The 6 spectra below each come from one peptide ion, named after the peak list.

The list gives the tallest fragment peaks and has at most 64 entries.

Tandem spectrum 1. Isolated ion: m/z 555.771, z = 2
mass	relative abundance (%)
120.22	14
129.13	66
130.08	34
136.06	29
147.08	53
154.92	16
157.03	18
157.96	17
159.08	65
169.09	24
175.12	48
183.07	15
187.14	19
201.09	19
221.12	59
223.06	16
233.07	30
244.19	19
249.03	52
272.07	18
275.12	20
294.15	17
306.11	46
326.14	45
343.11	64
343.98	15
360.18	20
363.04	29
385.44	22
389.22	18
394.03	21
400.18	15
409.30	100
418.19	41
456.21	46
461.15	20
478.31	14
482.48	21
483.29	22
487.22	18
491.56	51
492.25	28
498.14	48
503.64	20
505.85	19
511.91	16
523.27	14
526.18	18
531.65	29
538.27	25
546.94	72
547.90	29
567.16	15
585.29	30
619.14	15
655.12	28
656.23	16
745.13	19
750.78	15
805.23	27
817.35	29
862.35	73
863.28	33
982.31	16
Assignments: {"175.12": "y1 +R", "343.11": "y3 +PA", "456.21": "y4 +I", "585.29": "y5 +E", "805.23": "y7 +GY", "862.35": "y8 +G", "249.03": "b2 +[Gln->pyro-Glu]-QH", "306.11": "b3 +G", "363.04": "b4 +G", "526.18": "b5 +Y", "655.12": "b6 +E", "157.03": "y1-H2O", "326.14": "y3-NH3", "221.12": "a2", "546.94": "parent-H2O²⁺", "136.06": "Y immonium", "656.23": "b6 13C", "863.28": "y8 13C"}
Suggested sequence: [Gln->pyro-Glu]-QHGGYEIPAR - firm
Modifications: cyclisation to pyroglutamate on the N-terminus; Monoisotopic mass: 1109.5254 Da; Cleavages seen: 7 of 9; Neutral mass: 1109.527 Da

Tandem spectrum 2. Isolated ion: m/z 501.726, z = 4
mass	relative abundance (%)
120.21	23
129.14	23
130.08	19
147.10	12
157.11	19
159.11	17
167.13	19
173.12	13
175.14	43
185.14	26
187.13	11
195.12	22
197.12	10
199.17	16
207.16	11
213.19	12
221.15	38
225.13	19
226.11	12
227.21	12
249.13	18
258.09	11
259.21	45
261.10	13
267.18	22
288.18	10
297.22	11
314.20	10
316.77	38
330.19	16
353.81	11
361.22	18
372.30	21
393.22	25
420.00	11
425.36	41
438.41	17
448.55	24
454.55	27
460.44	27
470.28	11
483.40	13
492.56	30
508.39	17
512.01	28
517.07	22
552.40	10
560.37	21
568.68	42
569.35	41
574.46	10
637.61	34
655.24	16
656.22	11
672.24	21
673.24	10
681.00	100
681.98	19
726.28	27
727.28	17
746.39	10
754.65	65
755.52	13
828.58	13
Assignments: {"175.14": "y1 +R", "361.22": "y2 +W", "259.21": "y3²⁺ +R", "316.77": "y4²⁺ +D", "438.41": "y6²⁺ +NE", "512.01": "y7²⁺ +F", "568.68": "y8²⁺ +N", "637.61": "y9²⁺ +H", "425.36": "y9³⁺", "681.00": "y10²⁺ +S", "754.65": "y11²⁺ +F", "249.13": "b2 +M[Oxidation]T", "157.11": "y1-H2O", "221.15": "a2", "120.21": "F immonium", "159.11": "W immonium"}
Suggested sequence: M[Oxidation]TTFFSHNFNEDRWR - firm
Modifications: oxidation on M1; Monoisotopic mass: 2002.8744 Da; Cleavages seen: 11 of 14; Neutral mass: 2002.875 Da

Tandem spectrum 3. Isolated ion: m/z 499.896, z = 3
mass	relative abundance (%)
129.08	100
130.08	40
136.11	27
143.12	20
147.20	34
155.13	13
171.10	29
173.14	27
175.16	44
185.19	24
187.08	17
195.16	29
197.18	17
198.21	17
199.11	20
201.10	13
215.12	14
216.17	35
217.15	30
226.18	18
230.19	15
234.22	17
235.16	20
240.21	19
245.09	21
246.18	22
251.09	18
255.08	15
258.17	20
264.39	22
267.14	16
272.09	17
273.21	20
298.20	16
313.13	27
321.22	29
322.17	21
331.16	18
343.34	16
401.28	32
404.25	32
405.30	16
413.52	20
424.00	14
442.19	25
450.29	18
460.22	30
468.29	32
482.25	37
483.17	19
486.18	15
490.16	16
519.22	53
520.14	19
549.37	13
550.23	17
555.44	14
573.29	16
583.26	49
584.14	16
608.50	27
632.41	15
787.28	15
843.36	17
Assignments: {"147.20": "y1 +K", "234.22": "y2 +S", "321.22": "y3 +S", "468.29": "y4 +M[Oxidation]", "583.26": "y5 +D", "216.17": "b2 +SK", "331.16": "b3 +D", "460.22": "b4 +E", "573.29": "b5 +I", "129.08": "y1-H2O", "199.11": "b2-NH3", "442.19": "b4-H2O", "584.14": "y5 13C"}
Suggested sequence: SKDEIDNLDM[Oxidation]SSK - firm
Modifications: oxidation on M10; Monoisotopic mass: 1496.6665 Da; Cleavages seen: 9 of 12; Neutral mass: 1496.666 Da

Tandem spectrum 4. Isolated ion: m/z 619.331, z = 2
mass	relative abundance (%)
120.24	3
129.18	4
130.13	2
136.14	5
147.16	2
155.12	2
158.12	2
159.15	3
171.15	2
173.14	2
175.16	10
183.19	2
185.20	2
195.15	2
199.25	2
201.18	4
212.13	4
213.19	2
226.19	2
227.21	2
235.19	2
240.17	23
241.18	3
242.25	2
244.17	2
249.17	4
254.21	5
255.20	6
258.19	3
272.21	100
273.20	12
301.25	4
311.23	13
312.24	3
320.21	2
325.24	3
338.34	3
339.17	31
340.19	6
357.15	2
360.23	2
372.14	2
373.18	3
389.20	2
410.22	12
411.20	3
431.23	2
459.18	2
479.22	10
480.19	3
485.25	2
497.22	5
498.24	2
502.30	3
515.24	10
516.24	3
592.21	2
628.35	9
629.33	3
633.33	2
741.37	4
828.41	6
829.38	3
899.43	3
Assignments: {"175.16": "y1 +R", "272.21": "y2 +P", "515.24": "y5 +GAD", "628.35": "y6 +I", "741.37": "y7 +L", "828.41": "y8 +S", "899.43": "y9 +A", "240.17": "b2 +[Ammonia-loss]-QQ", "339.17": "b3 +V", "410.22": "b4 +A", "254.21": "y2-H2O", "255.20": "y2-NH3", "479.22": "b5-H2O", "212.13": "a2", "311.23": "a3", "411.20": "b4 13C", "516.24": "y5 13C", "629.33": "y6 13C", "829.38": "y8 13C"}
Suggested sequence: [Ammonia-loss]-QQVASLIGADPR - firm
Modifications: ammonia loss on the N-terminus; Monoisotopic mass: 1236.6463 Da; Cleavages seen: 8 of 11; Neutral mass: 1236.647 Da

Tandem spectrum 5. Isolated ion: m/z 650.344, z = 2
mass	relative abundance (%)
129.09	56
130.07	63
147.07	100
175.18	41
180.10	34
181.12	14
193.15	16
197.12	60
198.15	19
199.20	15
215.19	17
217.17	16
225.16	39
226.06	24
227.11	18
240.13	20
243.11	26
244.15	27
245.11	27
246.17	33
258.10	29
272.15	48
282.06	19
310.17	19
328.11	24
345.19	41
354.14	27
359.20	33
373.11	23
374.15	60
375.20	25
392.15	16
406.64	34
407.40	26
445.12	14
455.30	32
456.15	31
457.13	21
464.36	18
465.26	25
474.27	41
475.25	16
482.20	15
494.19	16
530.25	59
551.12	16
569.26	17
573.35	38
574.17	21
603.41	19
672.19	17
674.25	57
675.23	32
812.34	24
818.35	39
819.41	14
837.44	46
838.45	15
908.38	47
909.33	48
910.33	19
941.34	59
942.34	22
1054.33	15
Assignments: {"147.07": "y1 +K", "246.17": "y2 +V", "359.20": "y3 +L", "474.27": "y4 +D", "818.35": "y7 +SEK", "225.16": "b2 +[Ammonia-loss]-QL", "354.14": "b3 +E", "482.20": "b4 +Q", "569.26": "b5 +S", "941.34": "b8 +EKD", "1054.33": "b9 +L", "129.09": "y1-H2O", "551.12": "b5-H2O", "197.12": "a2", "475.25": "y4 13C", "819.41": "y7 13C", "942.34": "b8 13C"}
Suggested sequence: [Ammonia-loss]-QLEQSEKDLVK - firm
Modifications: ammonia loss on the N-terminus; Monoisotopic mass: 1298.6718 Da; Cleavages seen: 8 of 10; Neutral mass: 1298.673 Da

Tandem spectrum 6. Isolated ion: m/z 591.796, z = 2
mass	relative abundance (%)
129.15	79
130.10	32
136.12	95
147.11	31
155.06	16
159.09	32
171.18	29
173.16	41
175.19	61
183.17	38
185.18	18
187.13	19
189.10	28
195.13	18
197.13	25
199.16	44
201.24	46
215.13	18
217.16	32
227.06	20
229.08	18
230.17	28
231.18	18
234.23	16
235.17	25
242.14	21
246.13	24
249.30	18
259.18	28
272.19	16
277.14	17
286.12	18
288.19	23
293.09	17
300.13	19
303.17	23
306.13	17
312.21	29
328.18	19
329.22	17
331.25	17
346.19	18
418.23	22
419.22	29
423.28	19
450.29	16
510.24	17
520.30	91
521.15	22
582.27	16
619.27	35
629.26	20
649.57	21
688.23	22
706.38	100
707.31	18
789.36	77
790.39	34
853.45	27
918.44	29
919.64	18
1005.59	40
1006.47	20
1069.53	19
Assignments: {"175.19": "y1 +R", "306.13": "y2 +M", "419.22": "y3 +L", "520.30": "y4 +T", "619.27": "y5 +V", "706.38": "y6 +S", "853.45": "y7 +M[Oxidation]", "1069.53": "y9 +SE", "201.24": "b2 +LS", "288.19": "y2-H2O", "183.17": "b2-H2O", "312.21": "b3-H2O", "173.16": "a2", "521.15": "y4 13C", "707.31": "y6 13C"}
Suggested sequence: LSEM[Oxidation]SVTLMR - firm
Modifications: oxidation on M4; Monoisotopic mass: 1181.5784 Da; Cleavages seen: 9 of 9; Neutral mass: 1181.577 Da

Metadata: The material is from Mus musculus. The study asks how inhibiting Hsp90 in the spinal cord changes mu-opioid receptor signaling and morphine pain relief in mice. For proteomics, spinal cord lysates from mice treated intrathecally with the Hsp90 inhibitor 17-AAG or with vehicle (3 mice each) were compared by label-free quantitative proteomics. Measurements were performed with Orbitrap Fusion Lumos as the instrument. The fragment scans are low resolution (about ±0.5 m/z).